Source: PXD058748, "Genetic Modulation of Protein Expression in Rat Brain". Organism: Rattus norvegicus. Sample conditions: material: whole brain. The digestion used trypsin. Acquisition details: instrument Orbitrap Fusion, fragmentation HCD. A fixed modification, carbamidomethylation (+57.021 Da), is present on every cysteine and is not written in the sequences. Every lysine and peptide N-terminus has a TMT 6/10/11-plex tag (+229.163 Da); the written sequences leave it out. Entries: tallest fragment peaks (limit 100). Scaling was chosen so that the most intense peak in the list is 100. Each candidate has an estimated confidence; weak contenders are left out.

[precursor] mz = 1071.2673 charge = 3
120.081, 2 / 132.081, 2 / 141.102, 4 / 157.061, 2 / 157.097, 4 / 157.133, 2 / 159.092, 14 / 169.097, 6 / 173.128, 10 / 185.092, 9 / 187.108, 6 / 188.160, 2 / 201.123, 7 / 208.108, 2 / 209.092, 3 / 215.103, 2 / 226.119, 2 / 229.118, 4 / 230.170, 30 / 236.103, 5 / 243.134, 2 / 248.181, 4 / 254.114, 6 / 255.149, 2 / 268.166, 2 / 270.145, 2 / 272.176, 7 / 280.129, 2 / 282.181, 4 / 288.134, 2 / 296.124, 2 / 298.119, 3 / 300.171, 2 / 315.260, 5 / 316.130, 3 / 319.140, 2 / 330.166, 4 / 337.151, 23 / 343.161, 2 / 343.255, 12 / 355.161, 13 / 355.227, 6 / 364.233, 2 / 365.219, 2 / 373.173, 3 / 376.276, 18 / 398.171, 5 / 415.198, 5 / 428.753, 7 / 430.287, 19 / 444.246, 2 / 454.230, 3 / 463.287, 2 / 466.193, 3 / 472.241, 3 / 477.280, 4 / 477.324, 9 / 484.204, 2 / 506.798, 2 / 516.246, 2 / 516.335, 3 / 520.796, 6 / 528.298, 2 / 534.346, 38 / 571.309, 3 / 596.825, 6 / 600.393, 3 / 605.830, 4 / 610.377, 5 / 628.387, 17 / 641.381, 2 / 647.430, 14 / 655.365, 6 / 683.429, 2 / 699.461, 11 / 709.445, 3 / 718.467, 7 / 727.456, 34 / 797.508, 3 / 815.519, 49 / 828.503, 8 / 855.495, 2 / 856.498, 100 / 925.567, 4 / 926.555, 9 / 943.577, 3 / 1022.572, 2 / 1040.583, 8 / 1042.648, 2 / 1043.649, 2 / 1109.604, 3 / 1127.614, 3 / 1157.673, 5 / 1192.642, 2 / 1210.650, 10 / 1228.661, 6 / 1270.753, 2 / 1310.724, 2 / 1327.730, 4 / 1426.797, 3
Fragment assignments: 376.276 (y1), 477.324 (y2), 534.346 (y3), 647.430 (y4), 718.467 (y5), 815.519 (y6), 943.577 (y7), 1042.648 (y8), 1157.673 (y9), 1270.753 (y10), 343.255 (b1), 430.287 (b2), 628.387 (b4), 727.456 (b5), 856.498 (b6), 1040.583 (b8), 1127.614 (b9), 1228.661 (b10), 1327.730 (b11), 1426.797 (b12), 516.335 (y3-H2O), 797.508 (y6-H2O), 925.567 (y7-H2O), 926.555 (y7-NH3), 463.287 (y7-H2O 2+), 610.377 (b4-H2O), 709.445 (b5-H2O), 1022.572 (b8-H2O), 1109.604 (b9-H2O), 1210.650 (b10-H2O), 315.260 (a1), 600.393 (a4), 699.461 (a5), 828.503 (a6), 141.102 (int(PA-CO)), 157.097 (int(SP-CO)), 169.097 (int(PA)), 173.128 (int(TV-CO)), 185.092 (int(SP)), 187.108 (int(VS)), 201.123 (int(TV)), 215.103 (int(DV)), 226.119 (int(QP)), 229.118 (int(VE)), 243.134 (int(LE)), 272.176 (int(WI-CO)), 282.181 (int(PAI)), 288.134 (int(EW-CO)), 298.119 (int(EW-H2O)), 300.171 (int(WI)), 316.130 (int(EW)), 330.166 (int(TVE)), 343.161 (int(DVQ)), 373.173 (int(PSST)), 415.198 (int(WID)), 472.241 (int(PSSTV)), 516.246 (int(SLEW)), 571.309 (int(PSSTVV)), 159.092 (imm(W)), 230.170 (cleaved tag), 1043.649 (y8 iso1)
First choice: LSPTVEPSSTVVSLEWIDVQPAIGTK
Posterior probability: 99%
Competing matches: none in contention
Modified residues: only the fixed ones | Molecular formula: C140[13C]8H241N31[15N]2O45 | Calculated mass: 3210.7793 Da | Intensity explained: 79% | Precursor neutral mass: 3210.780 Da | Residues whose order the peaks leave open: P3-T4, P7-S8, S13-W16